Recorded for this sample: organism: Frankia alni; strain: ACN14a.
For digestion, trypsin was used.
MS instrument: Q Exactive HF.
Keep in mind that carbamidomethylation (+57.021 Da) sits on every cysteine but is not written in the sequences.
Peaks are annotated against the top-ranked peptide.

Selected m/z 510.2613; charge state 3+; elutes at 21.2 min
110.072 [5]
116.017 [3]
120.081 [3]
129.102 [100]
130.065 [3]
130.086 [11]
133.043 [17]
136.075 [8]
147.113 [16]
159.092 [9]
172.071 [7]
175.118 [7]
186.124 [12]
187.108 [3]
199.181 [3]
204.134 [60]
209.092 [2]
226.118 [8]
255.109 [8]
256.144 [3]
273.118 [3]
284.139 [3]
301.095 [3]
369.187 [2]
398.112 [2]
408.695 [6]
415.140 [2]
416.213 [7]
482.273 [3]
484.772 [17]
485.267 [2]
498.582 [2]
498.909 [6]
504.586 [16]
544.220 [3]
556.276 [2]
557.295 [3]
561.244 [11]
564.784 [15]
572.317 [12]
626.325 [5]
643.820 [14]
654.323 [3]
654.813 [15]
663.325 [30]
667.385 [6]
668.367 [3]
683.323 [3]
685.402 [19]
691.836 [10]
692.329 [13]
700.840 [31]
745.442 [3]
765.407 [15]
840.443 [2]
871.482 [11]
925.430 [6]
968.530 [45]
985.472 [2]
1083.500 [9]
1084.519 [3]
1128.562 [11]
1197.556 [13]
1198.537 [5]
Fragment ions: 147.113 [y1] | 204.134 [y2] | 416.213 [y4] | 572.317 [y5] | 685.402 [y6] | 871.482 [y7] | 968.530 [y8] | 484.772 [y8^2] | 1128.562 [y9] | 564.784 [y9^2] | 643.820 [y11^2] | 700.840 [y12^2] | 561.244 [b5] | 663.325 [b11^2] | 691.836 [b12^2] | 129.102 [y1-H2O] | 130.086 [y1-NH3] | 186.124 [y2-H2O] | 187.108 [y2-NH3] | 667.385 [y6-H2O] | 668.367 [y6-NH3] | 556.276 [y9-NH3^2] | 692.329 [y12-NH3^2] | 226.118 [b2-NH3] | 544.220 [b5-NH3] | 654.323 [b11-H2O^2] | 654.813 [b11-NH3^2] | 683.323 [b12-NH3^2] | 504.586 [prec-NH3^3] | 172.071 [NG internal] | 255.109 [NGT-H2O internal] | 256.144 [PW-CO internal] | 273.118 [NGT internal] | 284.139 [PW internal] | 369.187 [RPD internal] | 482.273 [LRPD internal] | 765.407 [PWLRPD internal] | 133.043 [immonium C(cam)] | 159.092 [immonium W]
First choice: KNGTCPWLRPDGK - 99%
Modifications: only the fixed ones; Formula: C66H105N21O19S; Theoretical neutral mass: 1527.7616 Da; Mass error: +0.3 ppm; Backbone bonds with an ion: 10 of 12